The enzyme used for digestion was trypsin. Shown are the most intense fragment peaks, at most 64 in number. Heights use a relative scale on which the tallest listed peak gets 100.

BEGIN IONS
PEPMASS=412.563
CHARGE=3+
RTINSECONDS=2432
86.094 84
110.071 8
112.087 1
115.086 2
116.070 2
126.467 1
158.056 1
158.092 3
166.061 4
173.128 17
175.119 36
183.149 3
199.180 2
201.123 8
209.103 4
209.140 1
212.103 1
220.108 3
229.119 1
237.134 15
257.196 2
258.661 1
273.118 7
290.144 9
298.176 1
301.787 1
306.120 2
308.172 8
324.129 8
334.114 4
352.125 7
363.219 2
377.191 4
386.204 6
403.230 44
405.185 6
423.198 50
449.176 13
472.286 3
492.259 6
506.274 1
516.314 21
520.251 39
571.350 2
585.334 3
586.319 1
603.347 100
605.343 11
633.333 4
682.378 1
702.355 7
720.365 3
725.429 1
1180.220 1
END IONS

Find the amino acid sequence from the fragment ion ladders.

The precursor at m/z 412.563, charge 3+, has a neutral mass of 1234.667 Da.

The y-ion series, read from the C-terminus, with a start of 19.018 (water plus a proton):
y1 175.119: +156.101 = R
y2 290.144: +115.025 = D
y3 403.230: +113.086 = L/I
y4 516.314: +113.084 = L/I
y5 603.347: +87.033 = S
Gap between the last y ion and the whole peptide (MH+): 632.33 = an unresolved gap

The b series is read from the N-terminus and starts from a proton (1.007):
b2 237.134: +236.127 = a gap that fits H + V (order open)
b3 308.172: +71.038 = A
b4 423.198: +115.026 = D
b5 520.251: +97.053 = P
b6 633.333: +113.082 = L/I
b7 720.365: +87.032 = S

These steps get as far as [gap 236.127]ADPLSLLDR, leaving the gaps open. Any L could be I.

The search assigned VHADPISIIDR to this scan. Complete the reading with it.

The gap of 236.127 is VH, calculated 236.127.
Its calculated mass is 1234.667 Da, and the precursor gives 1234.667.

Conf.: 99%
Fragment matches: y1 175.12 | y2 290.14 | y3 403.23 | y4 516.31 | y4 2+ 258.66 | y5 603.35 | b2 237.13 | b3 308.17 | b4 423.20 | b4 2+ 212.10 | b5 520.25 | b6 633.33 | b7 720.37 | y1-NH3 158.09 | y2-NH3 273.12 | y3-NH3 386.20 | y5-H2O 585.33 | y5-NH3 586.32 | b4-H2O 405.19 | b7-H2O 702.36 | a2 209.14 | a5 492.26 | a6 605.34 | int IS-CO 173.13 | int IS 201.12 | int HA 209.10 | int ID 229.12 | int PIS 298.18 | int HAD 324.13 | imm. H 110.07 | imm. R-NH3 112.09